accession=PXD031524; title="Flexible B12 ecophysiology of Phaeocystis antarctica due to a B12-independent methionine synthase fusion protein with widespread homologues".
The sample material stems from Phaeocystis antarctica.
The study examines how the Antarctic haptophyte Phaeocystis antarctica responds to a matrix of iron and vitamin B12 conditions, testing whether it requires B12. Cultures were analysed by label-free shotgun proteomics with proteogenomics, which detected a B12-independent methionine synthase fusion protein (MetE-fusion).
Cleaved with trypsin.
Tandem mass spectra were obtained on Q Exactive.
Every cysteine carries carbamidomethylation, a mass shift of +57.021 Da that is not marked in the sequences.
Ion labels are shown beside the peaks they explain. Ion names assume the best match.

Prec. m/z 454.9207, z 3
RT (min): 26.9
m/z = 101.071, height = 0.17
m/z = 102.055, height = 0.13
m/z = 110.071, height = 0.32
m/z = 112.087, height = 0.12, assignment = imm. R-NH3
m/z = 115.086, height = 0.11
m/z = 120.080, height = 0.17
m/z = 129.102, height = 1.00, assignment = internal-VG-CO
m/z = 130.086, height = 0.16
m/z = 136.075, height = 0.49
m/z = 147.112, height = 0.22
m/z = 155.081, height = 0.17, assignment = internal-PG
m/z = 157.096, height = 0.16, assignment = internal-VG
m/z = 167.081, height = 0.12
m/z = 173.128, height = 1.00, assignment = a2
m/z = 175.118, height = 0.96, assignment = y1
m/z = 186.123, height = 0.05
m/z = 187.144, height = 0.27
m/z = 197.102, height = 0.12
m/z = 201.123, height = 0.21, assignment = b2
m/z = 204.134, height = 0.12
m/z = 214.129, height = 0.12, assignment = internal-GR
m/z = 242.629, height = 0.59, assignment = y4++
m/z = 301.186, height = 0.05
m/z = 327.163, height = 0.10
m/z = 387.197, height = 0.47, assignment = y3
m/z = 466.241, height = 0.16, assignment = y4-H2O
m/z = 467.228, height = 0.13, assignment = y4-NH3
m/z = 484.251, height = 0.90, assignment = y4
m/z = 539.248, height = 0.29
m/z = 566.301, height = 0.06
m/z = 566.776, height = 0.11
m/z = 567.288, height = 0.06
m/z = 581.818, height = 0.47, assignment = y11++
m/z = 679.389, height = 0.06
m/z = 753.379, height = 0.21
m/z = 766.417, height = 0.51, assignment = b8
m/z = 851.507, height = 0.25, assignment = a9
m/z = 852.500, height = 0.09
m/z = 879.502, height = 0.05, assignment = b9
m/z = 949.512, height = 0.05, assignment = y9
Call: TVGRPTPGLPPDR (very high)
Mods: none
Precursor error: -0.9 ppm
Bonds covered: 6 of 12
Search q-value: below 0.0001
Order not fixed by the main ion series: T1-V2, G3-R4, P5-G8, P11-D12